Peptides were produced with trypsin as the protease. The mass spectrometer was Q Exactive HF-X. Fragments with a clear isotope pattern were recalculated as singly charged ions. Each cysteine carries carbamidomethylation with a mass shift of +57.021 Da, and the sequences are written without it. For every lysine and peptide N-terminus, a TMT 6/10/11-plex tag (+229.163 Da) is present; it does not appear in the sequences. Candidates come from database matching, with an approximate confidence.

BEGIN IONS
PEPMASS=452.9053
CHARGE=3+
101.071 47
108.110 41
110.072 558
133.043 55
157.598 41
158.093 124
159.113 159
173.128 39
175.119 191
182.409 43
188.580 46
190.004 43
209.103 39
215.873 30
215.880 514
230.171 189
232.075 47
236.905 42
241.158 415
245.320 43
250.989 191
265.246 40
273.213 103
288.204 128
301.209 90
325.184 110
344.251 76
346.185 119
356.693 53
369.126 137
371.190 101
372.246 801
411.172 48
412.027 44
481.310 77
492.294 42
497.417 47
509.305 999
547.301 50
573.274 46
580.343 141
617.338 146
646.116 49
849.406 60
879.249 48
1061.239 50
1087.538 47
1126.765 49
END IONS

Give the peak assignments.
y1 175.119
y3 346.185
y6 617.338
b1 301.209
b2 372.246
b3 509.305
b4 580.343
y1-NH3 158.093
a1 273.213
a2 344.251
a3 481.310
internal AH 209.103
internal AC 232.075
imm. H 110.072
imm. C(cam) 133.043
whole tag 230.171

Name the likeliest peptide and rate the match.
AAHACATVGNR, probability 99%

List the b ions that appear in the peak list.
b1, b2, b3 and b4.

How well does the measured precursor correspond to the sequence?
Calculation gives m/z 452.9050, hence an error of +0.7 ppm.

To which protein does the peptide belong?
Kelch domain-containing protein 2 (KLHDC2, Q9Y2U9), residues 219 to 229.